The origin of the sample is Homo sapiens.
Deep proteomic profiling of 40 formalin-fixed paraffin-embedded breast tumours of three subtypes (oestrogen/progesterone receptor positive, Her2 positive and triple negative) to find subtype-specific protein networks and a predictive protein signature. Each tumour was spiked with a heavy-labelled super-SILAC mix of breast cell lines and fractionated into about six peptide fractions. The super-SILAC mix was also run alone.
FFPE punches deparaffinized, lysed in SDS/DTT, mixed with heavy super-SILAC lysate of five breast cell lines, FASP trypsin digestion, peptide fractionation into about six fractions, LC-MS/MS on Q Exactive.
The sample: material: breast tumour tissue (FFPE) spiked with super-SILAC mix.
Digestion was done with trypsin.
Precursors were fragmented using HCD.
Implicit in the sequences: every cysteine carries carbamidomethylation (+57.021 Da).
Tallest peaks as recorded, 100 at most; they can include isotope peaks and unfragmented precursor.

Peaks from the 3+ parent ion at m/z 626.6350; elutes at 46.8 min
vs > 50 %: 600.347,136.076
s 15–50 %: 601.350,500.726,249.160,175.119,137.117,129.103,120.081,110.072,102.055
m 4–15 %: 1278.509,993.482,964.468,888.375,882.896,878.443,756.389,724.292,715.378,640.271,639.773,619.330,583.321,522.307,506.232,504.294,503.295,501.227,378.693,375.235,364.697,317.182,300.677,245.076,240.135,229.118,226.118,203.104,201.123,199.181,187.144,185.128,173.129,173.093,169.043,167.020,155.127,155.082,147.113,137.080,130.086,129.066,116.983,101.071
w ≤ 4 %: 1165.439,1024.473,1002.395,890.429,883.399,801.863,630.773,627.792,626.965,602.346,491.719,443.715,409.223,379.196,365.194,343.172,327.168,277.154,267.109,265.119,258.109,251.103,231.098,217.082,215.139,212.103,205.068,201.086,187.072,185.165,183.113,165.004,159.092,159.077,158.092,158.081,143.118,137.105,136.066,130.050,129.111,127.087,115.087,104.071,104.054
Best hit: LYARDHEDYDPQTVR (confidence 99%)
Modified residues: none
Molecular formula: C81H120N24O28
Calculated mass: 1876.8704 Da
Precursor mass error: +6.8 ppm
Source protein: Ubiquitin carboxyl-terminal hydrolase 9X (USP9X, Q93008)
Position in protein: 629-643
Neutral mass: 1876.883 Da
Residues the ladder does not order: A3-R4, T13-V14
Explained peaks: immonium Q 101.071; immonium E 102.055; immonium H 110.072; immonium Y 136.076; immonium Y isotope 137.080; y1-NH3 158.092; int. TV-CO 173.129; y1 175.119; int. TV-H2O 183.113; int. TV 201.123; int. ED-CO 217.082; int. PQ 226.118; int. ED 245.076; a2 249.160; int. HE 267.109; b2 277.154; y5++ 300.677; int. PQT 327.168; int. ARD 343.172; y3 375.235; b6++ 378.693; b6++ isotope 379.196; b8-H2O++ 491.719; b8++ 500.726; b8++ isotope 501.227; y4 503.295; b4 504.294; y5-NH3 583.321; y5 600.347; y5 isotope 601.350; b5 619.330; b10-H2O++ 630.773; b10++ 639.773; b10++ isotope 640.271; y6 715.378; b6 756.389; y7 878.443; y14++ 882.896; y14++ isotope 883.399; y8 993.482